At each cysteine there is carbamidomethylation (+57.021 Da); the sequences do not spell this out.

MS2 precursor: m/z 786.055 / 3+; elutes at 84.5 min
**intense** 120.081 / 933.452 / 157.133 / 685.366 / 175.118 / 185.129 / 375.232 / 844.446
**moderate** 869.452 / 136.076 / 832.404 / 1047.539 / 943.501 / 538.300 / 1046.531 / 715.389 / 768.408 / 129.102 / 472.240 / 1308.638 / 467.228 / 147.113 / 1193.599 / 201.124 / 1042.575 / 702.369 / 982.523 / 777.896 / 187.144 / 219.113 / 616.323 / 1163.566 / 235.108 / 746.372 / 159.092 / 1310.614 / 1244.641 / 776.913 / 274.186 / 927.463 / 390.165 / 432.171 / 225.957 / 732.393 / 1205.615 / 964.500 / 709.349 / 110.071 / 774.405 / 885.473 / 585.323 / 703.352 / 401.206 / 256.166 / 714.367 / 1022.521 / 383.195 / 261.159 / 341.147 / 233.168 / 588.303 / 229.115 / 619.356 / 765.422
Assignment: ALADTLFSTQDFLTM[Oxidation]FYTVR
Probability: 99%
Modifications: oxidation on M15; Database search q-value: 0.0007; Stretches of unproven order: A1-L2, D4-T5, S8-Q10
Labelled peaks:
mz,ion
175.118,y1
274.186,y2
375.232,y3
538.300,y4
685.366,y5
832.404,y6
933.452,y7
467.228,y7++
1046.531,y8
1193.599,y9
1308.638,y10
185.129,b2
256.166,b3
472.240,b5
585.323,b6
732.393,b7
1163.566,b11
1310.614,b12
768.408,y6-CH4SO
869.452,y7-CH4SO
588.303,y9-H2O++
157.133,a2
201.124,int(TV)
235.108,int(FS)
261.159,int(LF)
401.206,int(LADT)
432.171,int(STQD)
120.081,imm(F)
136.076,imm(Y)
1047.539,y8 isotope

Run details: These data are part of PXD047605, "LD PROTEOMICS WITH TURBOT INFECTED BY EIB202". Derived from Scophthalmus maximus. Experimental condition: material: liver lipid droplets; time: 48 hours post-injection; treatment: PBS injection (control). The peptides come from proteins digested with trypsin. Which instrument and fragmentation? Q Exactive HF and HCD.